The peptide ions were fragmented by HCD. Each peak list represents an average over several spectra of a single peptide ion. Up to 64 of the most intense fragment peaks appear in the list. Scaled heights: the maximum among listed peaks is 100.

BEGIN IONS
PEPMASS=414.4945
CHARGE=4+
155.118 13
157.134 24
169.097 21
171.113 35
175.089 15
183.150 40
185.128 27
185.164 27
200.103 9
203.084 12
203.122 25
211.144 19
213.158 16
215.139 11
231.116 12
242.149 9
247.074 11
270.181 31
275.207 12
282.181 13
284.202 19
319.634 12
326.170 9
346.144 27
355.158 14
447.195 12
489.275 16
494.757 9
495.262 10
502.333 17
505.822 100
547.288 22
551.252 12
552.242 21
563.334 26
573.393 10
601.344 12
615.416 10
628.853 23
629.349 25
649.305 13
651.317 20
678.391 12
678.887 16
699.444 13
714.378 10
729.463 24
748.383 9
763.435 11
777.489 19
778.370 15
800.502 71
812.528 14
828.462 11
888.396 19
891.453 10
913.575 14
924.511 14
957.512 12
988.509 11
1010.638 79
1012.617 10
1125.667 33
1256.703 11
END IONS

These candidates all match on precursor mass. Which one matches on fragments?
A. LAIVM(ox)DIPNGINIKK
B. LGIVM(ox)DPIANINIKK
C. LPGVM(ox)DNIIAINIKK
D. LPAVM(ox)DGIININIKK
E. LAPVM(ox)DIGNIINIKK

B
How many b and y ions match? 4 for A, 12 for B, 4 for C, 7 for D and 6 for E.

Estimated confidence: near certain, 99%
Fragment assignments:
m/z 275.207: y_2
m/z 502.333: y_4
m/z 615.416: y_5
m/z 729.463: y_6
m/z 800.502: y_7
m/z 913.575: y_8
m/z 1010.638: y_9
m/z 505.822: y_9++
m/z 1125.667: y_10
m/z 563.334: y_10++
m/z 171.113: b_2
m/z 284.202: b_3
m/z 678.391: b_7-CH4SO
m/z 270.181: internal GIV
m/z 282.181: internal PIA
m/z 326.170: internal DPI